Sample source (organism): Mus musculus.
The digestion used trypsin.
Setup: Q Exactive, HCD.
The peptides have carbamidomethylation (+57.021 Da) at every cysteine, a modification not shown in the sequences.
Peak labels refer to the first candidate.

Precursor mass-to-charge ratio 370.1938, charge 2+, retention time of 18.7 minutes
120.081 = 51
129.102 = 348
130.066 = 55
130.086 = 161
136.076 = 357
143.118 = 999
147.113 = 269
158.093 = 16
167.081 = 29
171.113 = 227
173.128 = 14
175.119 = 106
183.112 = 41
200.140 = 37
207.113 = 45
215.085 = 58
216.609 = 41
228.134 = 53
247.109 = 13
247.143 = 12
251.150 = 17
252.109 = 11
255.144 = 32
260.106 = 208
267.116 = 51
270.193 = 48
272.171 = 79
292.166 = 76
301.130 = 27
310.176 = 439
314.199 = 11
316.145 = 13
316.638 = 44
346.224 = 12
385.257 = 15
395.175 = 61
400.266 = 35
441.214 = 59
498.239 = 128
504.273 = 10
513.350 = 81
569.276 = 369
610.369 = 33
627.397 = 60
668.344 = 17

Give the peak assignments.
y1 +K (147.113) | y2 +Y (310.176) | y3 +M (441.214) | y4 +G (498.239) | y5 +A (569.276) | y6 +V (668.344) | b2 +AV (171.113) | y1-H2O (129.102) | y1-NH3 (130.086) | y2-H2O (292.166) | a2 (143.118) | int. VAG (228.134) | int. AGM (260.106) | imm Y (136.076)

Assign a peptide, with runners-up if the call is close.
AVAGMYK (0.99)

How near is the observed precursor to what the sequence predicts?
Computed m/z 370.1940, giving -0.5 ppm error.

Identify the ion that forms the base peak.
m/z 143.118 is due to a2, that is, the first 2 residues (AV), charge 1+, minus CO.

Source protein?
Protein PRRC1 (Prrc1, Q3UPH1), residues 429 to 435.

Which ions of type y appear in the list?
y1, y2, y3, y4, y5 and y6.